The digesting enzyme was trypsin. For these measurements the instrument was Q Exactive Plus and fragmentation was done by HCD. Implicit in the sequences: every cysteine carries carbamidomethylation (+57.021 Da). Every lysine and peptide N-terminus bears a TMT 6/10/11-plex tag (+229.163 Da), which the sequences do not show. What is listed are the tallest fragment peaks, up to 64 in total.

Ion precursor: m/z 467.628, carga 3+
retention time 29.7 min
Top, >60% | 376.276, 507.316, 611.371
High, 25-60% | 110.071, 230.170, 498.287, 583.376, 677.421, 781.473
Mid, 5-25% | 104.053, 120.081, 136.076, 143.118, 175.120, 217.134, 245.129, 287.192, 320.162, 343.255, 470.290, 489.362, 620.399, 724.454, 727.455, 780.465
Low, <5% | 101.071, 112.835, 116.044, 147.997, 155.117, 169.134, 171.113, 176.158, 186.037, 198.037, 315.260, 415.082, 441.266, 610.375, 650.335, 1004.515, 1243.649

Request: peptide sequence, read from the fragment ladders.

Precursor (3+) at m/z 467.628: neutral mass 1399.862 Da.

Series: y; read from: C-terminus; start: water plus a proton (19.018):
y1 376.276: +357.258 = K(+229.16)
y2 507.316: +131.040 = M
y3 620.399: +113.083 = L/I
y4 677.421: +57.022 = G
Gap between the last y ion and the whole peptide (MH+): 723.45 = an unresolved gap

Reading the b ions from the N-terminus, with a proton (1.007) as the start:
b1 287.192: +286.185 = G with the terminal +229.16
b3 441.266: +154.074 = a gap consistent with G + P
b4 498.287: +57.021 = G
b5 611.371: +113.084 = L/I
b6 724.454: +113.083 = L/I
b7 781.473: +57.019 = G
MH+ - H2O - last b ion: 601.39 = an unresolved gap

These steps get as far as G[gap 154.074]GLLGLMK, leaving the gaps open. L stands for leucine or isoleucine, which have the same mass.

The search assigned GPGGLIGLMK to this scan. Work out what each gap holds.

PG accounts for the 154.074 gap (calc. 154.074).
Whole peptide: calculated 1399.863 Da, measured 1399.862.

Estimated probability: 99%
Fragment assignments:
| m/z | ion |
|---|---|
| 376.276 | y1 |
| 507.316 | y2 |
| 620.399 | y3 |
| 677.421 | y4 |
| 287.192 | b1 |
| 441.266 | b3 |
| 498.287 | b4 |
| 611.371 | b5 |
| 724.454 | b6 |
| 781.473 | b7 |
| 470.290 | a4 |
| 583.376 | a5 |
| 143.118 | int GL-CO |
| 171.113 | int GL |
| 104.053 | imm(M) |
| 230.170 | intact tag |